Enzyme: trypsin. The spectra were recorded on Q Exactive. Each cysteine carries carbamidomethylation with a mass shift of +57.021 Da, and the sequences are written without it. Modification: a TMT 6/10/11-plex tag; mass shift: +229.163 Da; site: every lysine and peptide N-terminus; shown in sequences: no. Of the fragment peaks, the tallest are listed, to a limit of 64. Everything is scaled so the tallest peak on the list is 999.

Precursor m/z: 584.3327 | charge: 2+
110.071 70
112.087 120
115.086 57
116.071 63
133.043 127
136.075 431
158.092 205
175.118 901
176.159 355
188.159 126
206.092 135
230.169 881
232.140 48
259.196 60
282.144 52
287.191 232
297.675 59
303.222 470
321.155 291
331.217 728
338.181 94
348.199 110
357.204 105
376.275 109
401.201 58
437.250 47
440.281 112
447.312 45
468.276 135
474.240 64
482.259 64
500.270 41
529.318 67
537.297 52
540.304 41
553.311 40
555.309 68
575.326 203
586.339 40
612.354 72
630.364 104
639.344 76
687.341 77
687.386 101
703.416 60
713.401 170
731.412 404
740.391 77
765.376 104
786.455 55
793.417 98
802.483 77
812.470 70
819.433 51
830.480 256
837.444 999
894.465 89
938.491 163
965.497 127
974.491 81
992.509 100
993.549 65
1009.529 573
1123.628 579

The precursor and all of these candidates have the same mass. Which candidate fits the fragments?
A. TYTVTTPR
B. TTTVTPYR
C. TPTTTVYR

Choose C, TPTTTVYR. Matches among the b and y ions: 4 for A, 6 for B and 12 for C.

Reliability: near certain
What each peak is: imm(R-NH3) 112.087, imm(Y) 136.075, y1-NH3 158.092, y1 175.118, cleaved tag 230.169, a1 303.222, y2-NH3 321.155, b1 331.217, y2 338.181, int. PTTT 401.201, y3 437.250, int. PTTTV 500.270, b3 529.318, precursor-H2O^2 575.326, b4-H2O 612.354, b4 630.364, y5 639.344, a5 703.416, b5-H2O 713.401, b5 731.412, y6 740.391, a6 802.483, b6-H2O 812.470, y7-H2O 819.433, b6 830.480, y7 837.444, b7 993.549